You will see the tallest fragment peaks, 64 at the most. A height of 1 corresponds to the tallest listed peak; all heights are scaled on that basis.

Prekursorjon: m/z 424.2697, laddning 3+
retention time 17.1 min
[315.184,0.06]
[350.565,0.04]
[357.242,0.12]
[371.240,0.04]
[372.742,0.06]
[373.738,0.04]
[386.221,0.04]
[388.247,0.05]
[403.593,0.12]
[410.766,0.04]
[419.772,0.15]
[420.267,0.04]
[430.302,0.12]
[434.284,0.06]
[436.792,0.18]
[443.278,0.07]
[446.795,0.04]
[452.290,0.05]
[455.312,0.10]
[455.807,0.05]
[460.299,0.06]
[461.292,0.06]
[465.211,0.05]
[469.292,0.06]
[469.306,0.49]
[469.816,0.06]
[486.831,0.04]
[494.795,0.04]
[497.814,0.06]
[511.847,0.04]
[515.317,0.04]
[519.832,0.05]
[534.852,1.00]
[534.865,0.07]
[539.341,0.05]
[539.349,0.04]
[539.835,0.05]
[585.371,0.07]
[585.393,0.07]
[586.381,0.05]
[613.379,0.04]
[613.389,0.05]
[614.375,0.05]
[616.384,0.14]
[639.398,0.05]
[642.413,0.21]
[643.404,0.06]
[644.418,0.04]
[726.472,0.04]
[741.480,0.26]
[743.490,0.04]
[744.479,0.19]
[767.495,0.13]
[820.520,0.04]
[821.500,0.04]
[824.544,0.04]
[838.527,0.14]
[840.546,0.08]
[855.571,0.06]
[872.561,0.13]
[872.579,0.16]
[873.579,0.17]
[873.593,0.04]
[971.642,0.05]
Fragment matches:
mz,ion
430.302,y4
616.384,y5 +W
744.479,y6 +K
372.742,y6++
872.579,y7 +K
436.792,y7++
971.642,y8 +V
534.852,y9++ +P
585.371,y10++ +T
386.221,internal WKA
443.278,internal KKW
639.398,internal PVKKW
767.495,internal PVKKWK
873.579,y7 isotope
Rank 1: TTPVKKWKAVL, probability 0.99
Modified residues: none
Elemental formula: C61H103N15O14
Error: +5.0 ppm
Species: Mus musculus
Neutral mass: 1269.787 Da
Order not shown by the fragments: K8-L11

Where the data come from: This sample is of Mus musculus origin. Conditions of this sample: material: liver; extract: endogenous peptide extract. These are peptides measured without any protease digest. The mass spectrometer was timsTOF HT.